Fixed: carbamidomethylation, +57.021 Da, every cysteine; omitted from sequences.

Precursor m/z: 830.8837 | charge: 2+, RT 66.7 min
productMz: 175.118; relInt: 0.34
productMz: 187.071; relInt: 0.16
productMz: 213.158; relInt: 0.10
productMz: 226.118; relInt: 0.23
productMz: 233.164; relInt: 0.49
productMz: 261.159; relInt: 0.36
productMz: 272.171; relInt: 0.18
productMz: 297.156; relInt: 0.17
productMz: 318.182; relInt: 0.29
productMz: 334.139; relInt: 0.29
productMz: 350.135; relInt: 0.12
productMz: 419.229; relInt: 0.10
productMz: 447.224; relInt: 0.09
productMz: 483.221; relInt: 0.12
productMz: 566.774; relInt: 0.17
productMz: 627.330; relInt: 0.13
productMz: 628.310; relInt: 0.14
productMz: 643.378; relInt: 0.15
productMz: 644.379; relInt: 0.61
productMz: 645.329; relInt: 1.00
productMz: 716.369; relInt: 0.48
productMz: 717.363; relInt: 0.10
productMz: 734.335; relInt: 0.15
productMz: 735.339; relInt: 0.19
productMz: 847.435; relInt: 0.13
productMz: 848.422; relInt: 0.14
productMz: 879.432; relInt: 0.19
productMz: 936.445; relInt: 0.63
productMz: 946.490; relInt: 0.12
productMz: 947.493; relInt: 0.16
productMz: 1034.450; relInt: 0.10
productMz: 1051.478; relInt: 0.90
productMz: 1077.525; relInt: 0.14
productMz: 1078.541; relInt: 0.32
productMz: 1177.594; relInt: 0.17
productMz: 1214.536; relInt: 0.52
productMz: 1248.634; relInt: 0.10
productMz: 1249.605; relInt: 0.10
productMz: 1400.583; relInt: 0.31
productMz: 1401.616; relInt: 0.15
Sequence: LFGEYN(+0.98)GYAPGTQSR
Confidence in the match: near certain
Modified residues: deamidation on N6 | Molecular formula: C74H105N19O25 | Theoretical neutral mass: 1659.7529 Da | Precursor mass error: -0.0 ppm | Intensity explained: 66% | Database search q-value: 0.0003 | Taxon: Cupriavidus metallidurans | Stretches of unproven order: L1-F2, P10-S14
Interpreted peaks: y1 at 175.118; internal-GE at 187.071; internal-APG at 226.118; a2 at 233.164; b2 at 261.159; b3 at 318.182; internal-FGE at 334.139; internal-GEY at 350.135; a4 at 419.229; b4 at 447.224; y6-H2O at 627.330; y6-NH3 at 628.310; y6 at 645.329; y7 at 716.369; y8 at 879.432; y9 at 936.445; y10-NH3 at 1034.450; y10 at 1051.478; y11 at 1214.536; y13 at 1400.583

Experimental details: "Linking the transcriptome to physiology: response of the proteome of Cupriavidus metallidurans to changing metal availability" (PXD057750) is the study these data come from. The sample was prepared from Cupriavidus metallidurans CH34. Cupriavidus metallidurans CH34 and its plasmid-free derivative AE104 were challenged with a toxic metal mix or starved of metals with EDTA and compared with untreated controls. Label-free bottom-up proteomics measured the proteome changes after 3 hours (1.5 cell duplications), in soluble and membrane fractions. Conditions of this sample: medium: Tris-buffered mineral salt medium with sodium gluconate. Protease for the digest: trypsin. Fragment spectra were generated by HCD and measured on Orbitrap Exploris 480.